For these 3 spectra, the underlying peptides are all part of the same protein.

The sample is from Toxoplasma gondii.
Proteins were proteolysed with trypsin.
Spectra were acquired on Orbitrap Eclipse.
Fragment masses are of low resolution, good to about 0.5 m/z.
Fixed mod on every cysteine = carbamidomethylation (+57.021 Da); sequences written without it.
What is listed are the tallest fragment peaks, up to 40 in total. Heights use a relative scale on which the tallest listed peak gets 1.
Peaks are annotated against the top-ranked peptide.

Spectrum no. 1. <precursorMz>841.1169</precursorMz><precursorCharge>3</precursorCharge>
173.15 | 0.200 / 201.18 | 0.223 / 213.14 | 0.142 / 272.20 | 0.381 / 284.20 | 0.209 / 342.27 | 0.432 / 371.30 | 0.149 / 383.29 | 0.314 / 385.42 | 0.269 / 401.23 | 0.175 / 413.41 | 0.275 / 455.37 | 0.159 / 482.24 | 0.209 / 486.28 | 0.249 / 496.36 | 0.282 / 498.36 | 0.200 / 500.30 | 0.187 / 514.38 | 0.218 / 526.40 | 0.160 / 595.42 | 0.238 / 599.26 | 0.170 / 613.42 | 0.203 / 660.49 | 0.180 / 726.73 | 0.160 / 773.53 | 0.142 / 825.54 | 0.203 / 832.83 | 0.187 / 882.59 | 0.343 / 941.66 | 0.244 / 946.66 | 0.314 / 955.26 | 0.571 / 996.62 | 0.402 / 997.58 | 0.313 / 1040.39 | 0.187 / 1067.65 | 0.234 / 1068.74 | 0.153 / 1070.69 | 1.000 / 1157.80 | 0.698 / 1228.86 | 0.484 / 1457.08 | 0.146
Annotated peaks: 272.20 y2 +PR; 385.42 y3 +L; 498.36 y4 +L; 825.54 y7 +PTE; 413.41 y7 2+; 882.59 y8 +G; 996.62 y9 +N; 1067.65 y10 +A; 599.26 y11 2+ +E; 955.26 y17 2+; 201.18 b2 +SL; 401.23 b4 +TV; 514.38 b5 +L; 613.42 b6 +V; 284.20 b3-H2O; 383.29 b4-H2O; 496.36 b5-H2O; 595.42 b6-H2O; 173.15 a2; 1070.69 a10; 997.58 y9 isotope; 1068.74 y10 isotope
Ranking:
1. SLTVLVPLCDLNEANGPTELLPR, secure, 99%

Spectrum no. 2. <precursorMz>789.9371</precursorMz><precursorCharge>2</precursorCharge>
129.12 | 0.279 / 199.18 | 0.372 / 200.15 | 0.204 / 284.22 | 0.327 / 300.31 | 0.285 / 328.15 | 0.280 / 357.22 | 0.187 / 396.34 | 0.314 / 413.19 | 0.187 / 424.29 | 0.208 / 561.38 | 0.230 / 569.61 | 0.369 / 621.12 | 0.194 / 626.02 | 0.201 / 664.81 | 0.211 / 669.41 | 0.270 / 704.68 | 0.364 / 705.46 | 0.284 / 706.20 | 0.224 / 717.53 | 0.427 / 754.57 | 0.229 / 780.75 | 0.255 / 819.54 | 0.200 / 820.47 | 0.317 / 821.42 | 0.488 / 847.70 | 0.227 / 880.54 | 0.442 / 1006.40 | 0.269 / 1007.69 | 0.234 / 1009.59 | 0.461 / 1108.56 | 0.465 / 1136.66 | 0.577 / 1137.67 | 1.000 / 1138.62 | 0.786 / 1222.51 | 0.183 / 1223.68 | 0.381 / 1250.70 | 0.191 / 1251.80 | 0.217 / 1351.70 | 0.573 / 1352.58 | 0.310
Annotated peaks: 561.38 y4; 717.53 y6 +GV; 880.54 y7 +Y; 1009.59 y8 +E; 1137.67 y9 +K; 569.61 y9 2+; 1250.70 y10 +L; 626.02 y10 2+; 669.41 y11 2+ +S; 754.57 y13 2+ +VA; 424.29 b5-H2O; 780.75 prec-H2O 2+; 1138.62 y9 isotope
Ranking:
1. AVASLKEYGVCIIR, secure, 99%

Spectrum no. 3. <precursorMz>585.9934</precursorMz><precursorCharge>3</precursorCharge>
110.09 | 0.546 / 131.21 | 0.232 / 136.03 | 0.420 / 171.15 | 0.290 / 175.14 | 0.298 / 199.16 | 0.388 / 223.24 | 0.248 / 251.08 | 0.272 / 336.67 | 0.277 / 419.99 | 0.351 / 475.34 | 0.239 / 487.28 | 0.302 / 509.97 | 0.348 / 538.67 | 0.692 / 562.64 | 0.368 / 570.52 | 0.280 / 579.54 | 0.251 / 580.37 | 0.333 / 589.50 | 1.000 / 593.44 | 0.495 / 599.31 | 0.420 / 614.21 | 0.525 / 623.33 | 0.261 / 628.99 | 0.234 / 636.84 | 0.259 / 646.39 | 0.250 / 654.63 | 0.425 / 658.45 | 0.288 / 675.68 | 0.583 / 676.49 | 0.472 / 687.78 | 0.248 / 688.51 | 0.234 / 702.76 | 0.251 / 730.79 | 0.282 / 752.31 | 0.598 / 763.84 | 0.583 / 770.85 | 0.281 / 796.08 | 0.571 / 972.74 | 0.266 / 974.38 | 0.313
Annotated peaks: 175.14 y1 +R; 538.67 y4 +LHL; 675.68 y5 +H; 419.99 y6 2+ +Y; 589.50 y9 2+ +PLE; 763.84 y12 2+ +HVL; 509.97 y12 3+; 562.64 y14 3+ +AS; 579.54 b6; 475.34 y7-H2O 2+; 658.45 y5-NH3 or b7-H2O; 580.37 prec-H2O 3+; 110.09 H immonium; 136.03 Y immonium
Ranking:
1. AASHVLPLEYHLHLR, secure, 99%

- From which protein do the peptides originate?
  Phytanoyl-CoA dioxygenase (PhyH) superfamily protein (TGME49_313970, S8EXT4).

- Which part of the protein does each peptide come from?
  AASHVLPLEYHLHLR (306-320), AVASLKEYGVCIIR (577-590), SLTVLVPLCDLNEANGPTELLPR (763-785).

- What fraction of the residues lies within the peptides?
  The protein has 892 residues and they cover 52 of them (6%).